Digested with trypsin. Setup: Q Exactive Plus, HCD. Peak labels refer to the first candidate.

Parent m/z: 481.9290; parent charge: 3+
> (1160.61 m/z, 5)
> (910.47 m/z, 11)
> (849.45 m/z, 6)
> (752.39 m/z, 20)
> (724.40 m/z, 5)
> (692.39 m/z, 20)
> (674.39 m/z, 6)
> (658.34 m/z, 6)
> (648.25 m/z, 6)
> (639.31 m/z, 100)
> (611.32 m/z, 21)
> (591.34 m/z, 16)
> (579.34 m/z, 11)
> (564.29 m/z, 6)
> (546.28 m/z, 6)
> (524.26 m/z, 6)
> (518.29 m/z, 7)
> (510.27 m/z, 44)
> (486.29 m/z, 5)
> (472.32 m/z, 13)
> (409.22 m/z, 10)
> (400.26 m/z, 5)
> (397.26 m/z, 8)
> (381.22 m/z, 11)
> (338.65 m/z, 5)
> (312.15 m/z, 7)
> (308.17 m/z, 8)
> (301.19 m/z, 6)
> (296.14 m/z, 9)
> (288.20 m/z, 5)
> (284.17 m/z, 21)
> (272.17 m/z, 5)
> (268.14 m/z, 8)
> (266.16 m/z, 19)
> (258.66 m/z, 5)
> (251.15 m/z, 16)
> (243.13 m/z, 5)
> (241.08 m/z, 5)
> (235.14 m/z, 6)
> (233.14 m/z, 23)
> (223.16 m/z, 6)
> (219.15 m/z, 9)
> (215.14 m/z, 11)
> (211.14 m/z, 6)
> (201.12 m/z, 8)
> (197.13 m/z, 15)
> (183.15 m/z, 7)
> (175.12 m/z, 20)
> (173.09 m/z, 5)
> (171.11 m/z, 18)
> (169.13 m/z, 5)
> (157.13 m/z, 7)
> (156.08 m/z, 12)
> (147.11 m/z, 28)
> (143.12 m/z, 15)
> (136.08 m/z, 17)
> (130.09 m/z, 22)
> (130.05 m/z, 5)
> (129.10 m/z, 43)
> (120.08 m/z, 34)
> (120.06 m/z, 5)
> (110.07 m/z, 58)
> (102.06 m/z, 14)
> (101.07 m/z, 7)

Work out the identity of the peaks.
ion	m/z
y1+	147.11
y2+	284.17
y3+	397.26
y5+	591.34
b2+	268.14
b3+	381.22
b4+	510.27
b5+	639.31
b6+	752.39
b8+	910.47
b9++	524.26
b10+	1160.61
y1-H2O+	129.10
y1-NH3+	130.09
y2-H2O+	266.16
a5+	611.32
a6+	724.40
internal IT-H2O	197.13
internal IT	215.14
internal HL-CO	223.16
internal LE	243.13
internal HL	251.15
internal TGH	296.14
internal GHL	308.17
internal ITGH	409.22
immonium Q	101.07
immonium E	102.06
immonium H	110.07

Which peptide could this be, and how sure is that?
{"[Gln->pyro-Glu]-QRLEEITGHLHK": "99%"}

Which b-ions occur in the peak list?
b2, b3, b4, b5, b6, b8, b9 and b10.

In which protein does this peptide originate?
Methylenetetrahydrofolate reductase (NADPH) (MTHFR, P42898), residues 133 to 144.